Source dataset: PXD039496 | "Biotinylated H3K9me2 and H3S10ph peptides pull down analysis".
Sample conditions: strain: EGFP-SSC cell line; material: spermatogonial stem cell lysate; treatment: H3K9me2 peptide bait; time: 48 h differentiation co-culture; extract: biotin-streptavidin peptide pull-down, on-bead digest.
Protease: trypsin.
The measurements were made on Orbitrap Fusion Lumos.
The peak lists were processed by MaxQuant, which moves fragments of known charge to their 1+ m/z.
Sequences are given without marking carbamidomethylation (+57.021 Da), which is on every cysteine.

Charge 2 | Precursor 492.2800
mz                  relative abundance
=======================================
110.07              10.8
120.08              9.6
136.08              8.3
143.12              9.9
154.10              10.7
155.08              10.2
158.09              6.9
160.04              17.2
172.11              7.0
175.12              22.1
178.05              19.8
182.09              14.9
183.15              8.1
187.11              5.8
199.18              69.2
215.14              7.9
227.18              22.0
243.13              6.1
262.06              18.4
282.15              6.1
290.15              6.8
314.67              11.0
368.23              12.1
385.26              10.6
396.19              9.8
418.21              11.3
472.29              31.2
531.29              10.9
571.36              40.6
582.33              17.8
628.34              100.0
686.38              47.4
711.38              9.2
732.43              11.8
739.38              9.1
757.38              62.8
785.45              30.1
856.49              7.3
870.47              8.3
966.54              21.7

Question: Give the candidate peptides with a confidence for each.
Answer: IIEPIQS[+27.9949]R
How sure: very likely, 90%
Could also be: n/a

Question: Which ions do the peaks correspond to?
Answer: 628.34 y5 | 199.18 a2 | 757.38 y6 | 175.12 y1 | 227.18 b2 | 418.21 y3 | 314.67 y5²⁺ | 531.29 y4 | 739.38 y6-H2O | 870.47 y7 | 215.14 internal-IE-CO | 158.09 y1-NH3 | 290.15 y2 | 243.13 internal-IE

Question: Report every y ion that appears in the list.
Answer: y1, y2, y3, y4, y5, y6 and y7.

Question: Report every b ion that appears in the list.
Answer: b2.

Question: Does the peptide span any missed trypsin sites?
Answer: There are none.

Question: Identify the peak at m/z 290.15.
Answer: m/z 290.15 is assigned as y2, that is, the last 2 residues (SR), charge 1+.